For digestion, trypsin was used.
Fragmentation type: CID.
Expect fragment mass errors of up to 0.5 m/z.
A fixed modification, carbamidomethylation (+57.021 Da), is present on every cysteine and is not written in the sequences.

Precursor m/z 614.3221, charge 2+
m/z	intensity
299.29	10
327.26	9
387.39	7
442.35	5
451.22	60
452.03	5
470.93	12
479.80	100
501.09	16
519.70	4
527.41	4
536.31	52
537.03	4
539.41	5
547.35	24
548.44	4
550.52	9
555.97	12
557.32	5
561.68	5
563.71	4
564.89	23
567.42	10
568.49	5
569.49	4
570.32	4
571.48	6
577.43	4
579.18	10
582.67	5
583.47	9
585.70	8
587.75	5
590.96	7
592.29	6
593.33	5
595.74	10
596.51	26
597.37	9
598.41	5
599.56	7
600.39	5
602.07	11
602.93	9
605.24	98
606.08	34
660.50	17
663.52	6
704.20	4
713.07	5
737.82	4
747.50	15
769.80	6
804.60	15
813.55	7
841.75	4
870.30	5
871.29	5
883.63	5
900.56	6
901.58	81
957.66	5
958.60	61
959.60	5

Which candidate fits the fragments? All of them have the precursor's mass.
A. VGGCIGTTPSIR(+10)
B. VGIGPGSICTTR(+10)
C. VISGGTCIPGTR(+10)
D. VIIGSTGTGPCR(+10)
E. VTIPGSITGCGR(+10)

Candidate B. Matched b and y ions: 3 for A, 14 for B, 3 for C, 6 for D and 2 for E.

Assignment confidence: 0.99
Peak identities: 387.39 y3 | 547.35 y4 | 660.50 y5 | 747.50 y6 | 804.60 y7 | 901.58 y8 | 451.22 y8++ | 958.60 y9 | 479.80 y9++ | 536.31 y10++ | 564.89 y11++ | 327.26 b4 | 883.63 y8-H2O | 470.93 y9-H2O++ | 555.97 y11-H2O++ | 663.52 b8-H2O | 299.29 a4 | 813.55 a9 | 605.24 precursor-H2O++ | 548.44 y4 13C | 959.60 y9 13C